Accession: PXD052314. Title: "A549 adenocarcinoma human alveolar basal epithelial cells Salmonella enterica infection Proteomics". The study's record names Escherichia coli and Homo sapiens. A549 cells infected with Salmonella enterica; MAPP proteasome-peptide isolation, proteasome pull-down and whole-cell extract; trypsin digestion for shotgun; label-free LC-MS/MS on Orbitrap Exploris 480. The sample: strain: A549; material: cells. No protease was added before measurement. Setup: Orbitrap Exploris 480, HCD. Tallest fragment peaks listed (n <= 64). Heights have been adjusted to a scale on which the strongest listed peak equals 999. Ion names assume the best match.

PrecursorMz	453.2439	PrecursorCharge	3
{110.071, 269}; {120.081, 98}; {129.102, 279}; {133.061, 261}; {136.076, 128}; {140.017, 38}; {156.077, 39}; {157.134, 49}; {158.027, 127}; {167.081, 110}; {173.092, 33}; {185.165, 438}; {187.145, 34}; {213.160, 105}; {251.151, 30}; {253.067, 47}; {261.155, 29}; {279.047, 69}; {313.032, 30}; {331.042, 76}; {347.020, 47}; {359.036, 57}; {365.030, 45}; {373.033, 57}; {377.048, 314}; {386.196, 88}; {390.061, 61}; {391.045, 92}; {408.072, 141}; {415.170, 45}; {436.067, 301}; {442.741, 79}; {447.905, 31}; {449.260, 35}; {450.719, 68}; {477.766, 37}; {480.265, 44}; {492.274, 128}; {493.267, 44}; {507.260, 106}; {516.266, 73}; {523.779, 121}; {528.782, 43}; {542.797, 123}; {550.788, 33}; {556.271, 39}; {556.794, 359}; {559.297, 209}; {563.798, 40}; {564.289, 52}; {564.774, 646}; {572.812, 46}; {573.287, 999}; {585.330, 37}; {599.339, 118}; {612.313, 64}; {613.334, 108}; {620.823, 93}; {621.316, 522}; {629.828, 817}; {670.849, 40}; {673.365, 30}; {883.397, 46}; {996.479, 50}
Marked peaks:
y(1)	133.061
y(9)^2+	573.287
y(10)^2+	629.828
b(2)	213.160
b(8)^2+	492.274
b(9)^2+	556.794
b(10)^2+	613.334
y(9)-NH3^2+	564.774
y(10)-H2O^2+	620.823
y(10)-NH3^2+	621.316
a(2)	185.165
Sequence: VLSQRQRDELN
Confidence: secure, 99%
Molecular formula: C55H96N20O20
Error: -0.8 ppm
Intensity explained: 51%
Backbone bonds with an ion: 5 of 10